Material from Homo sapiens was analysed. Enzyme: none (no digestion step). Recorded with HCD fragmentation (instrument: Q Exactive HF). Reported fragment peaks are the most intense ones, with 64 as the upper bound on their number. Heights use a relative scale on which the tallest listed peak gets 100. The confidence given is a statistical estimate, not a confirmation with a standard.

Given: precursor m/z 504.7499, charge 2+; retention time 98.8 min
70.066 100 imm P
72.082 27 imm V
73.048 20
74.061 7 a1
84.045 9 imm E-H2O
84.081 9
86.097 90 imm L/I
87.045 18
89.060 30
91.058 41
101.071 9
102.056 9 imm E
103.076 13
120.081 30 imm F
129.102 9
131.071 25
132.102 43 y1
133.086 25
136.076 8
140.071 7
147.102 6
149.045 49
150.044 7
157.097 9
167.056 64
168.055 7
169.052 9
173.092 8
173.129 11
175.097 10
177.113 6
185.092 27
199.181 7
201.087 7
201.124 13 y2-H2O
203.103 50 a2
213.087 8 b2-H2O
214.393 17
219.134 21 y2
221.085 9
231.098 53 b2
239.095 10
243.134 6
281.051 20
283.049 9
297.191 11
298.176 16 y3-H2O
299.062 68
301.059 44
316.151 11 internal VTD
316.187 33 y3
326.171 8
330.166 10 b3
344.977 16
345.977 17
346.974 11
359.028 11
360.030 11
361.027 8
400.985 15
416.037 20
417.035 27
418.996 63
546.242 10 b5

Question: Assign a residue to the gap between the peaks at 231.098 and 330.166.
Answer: The separation is 99.068, consistent with valine (V) at residue mass 99.068.

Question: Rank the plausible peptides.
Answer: TEVTDFPSL (almost certain)

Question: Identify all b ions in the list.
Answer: b2, b3 and b5.

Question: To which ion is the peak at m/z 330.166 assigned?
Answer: m/z 330.166 is b3: the first 3 residues (TEV), charge 1+.